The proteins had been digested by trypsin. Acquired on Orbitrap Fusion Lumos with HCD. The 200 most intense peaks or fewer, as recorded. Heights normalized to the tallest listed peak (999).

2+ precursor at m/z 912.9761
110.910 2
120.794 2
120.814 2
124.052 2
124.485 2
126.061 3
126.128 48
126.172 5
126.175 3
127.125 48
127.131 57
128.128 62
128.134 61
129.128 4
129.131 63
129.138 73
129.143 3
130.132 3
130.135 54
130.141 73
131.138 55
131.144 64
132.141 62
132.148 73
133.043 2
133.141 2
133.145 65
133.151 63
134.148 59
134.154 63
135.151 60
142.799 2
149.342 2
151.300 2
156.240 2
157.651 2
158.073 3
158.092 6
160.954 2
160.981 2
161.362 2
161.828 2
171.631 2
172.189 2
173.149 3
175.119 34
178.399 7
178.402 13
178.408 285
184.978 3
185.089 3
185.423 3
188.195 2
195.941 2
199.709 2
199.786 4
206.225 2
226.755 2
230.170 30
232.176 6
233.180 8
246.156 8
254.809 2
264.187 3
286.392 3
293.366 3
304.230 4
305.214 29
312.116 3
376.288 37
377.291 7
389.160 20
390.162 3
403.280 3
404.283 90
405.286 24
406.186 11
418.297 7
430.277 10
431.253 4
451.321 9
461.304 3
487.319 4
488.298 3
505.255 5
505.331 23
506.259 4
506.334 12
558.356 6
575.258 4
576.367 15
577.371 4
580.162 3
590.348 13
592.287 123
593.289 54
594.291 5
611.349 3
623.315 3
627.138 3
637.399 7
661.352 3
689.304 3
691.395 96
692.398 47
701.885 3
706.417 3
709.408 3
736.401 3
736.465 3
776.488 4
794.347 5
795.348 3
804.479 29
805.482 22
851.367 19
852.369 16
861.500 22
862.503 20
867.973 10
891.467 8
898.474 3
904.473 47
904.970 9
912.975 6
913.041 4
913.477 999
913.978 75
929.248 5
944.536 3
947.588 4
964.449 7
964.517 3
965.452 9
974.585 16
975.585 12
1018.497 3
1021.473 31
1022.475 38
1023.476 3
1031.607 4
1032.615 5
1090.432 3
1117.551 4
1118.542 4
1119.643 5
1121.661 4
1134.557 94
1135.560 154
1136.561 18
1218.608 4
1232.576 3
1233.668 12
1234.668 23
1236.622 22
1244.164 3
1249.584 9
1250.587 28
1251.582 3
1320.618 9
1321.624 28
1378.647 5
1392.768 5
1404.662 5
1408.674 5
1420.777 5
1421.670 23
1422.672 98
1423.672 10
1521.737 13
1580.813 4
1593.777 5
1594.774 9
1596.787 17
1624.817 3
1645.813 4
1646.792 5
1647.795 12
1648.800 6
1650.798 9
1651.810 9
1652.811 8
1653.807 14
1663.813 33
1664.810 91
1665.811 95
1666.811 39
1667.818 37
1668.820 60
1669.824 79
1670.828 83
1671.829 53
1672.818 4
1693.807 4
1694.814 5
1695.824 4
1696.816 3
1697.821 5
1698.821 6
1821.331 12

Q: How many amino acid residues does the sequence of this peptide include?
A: Residues: 15.

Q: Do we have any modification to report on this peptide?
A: Yes. To be listed: a TMTpro tag on the N-terminus and carbamidomethylation on C13.

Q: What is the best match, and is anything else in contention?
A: (tmtpro)-VTADIGLGSDSVC(cam)AR 99%

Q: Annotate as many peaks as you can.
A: 175.119 is y(1); 246.156 is y(2); 406.186 is y(3); 505.255 is y(4); 592.287 is y(5); 794.347 is y(7); 851.367 is y(8); 964.449 is y(9); 1021.473 is y(10); 1134.557 is y(11); 1249.584 is y(12); 1320.618 is y(13); 1421.670 is y(14); 404.283 is b(1); 505.331 is b(2); 576.367 is b(3); 691.395 is b(4); 804.479 is b(5); 861.500 is b(6); 974.585 is b(7); 1031.607 is b(8); 1233.668 is b(10); 158.092 is y(1)-NH3; 389.160 is y(3)-NH3; 575.258 is y(5)-NH3; 689.304 is y(6)-H2O; 487.319 is b(2)-H2O; 558.356 is b(3)-H2O; 376.288 is a(1); 776.488 is a(5); 912.975 is prec(2+); 133.043 is C(cam) immonium; 305.214 is tag ion; 126.128 is reporter; 127.125 is reporter; 127.131 is reporter; 128.128 is reporter; 128.134 is reporter; 129.128 is reporter; 129.131 is reporter; 129.138 is reporter; 129.143 is reporter; 130.132 is reporter; 130.135 is reporter; 130.141 is reporter; 131.138 is reporter; 131.144 is reporter; 132.141 is reporter; 132.148 is reporter; 133.141 is reporter; 133.145 is reporter; 133.151 is reporter; 134.148 is reporter; 134.154 is reporter; 135.151 is reporter; 377.291 is a(1) isotope; 390.162 is y(3)-NH3 isotope; 405.286 is b(1) isotope; 506.334 is b(2) isotope; 577.371 is b(3) isotope; 593.289 is y(5) isotope; 594.291 is y(5) 2nd isotope; 692.398 is b(4) isotope; 795.348 is y(7) isotope; 805.482 is b(5) isotope; 852.369 is y(8) isotope; 862.503 is b(6) isotope; 975.585 is b(7) isotope; 1022.475 is y(10) isotope; 1023.476 is y(10) 2nd isotope; 1032.615 is b(8) isotope

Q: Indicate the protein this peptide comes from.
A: Rho guanine nucleotide exchange factor 7 (ARHGEF7, Q14155), residues 131 to 145.

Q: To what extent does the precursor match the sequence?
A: The calculated value is m/z 912.9759, and the resulting error is +0.2 ppm.

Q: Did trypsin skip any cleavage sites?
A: No.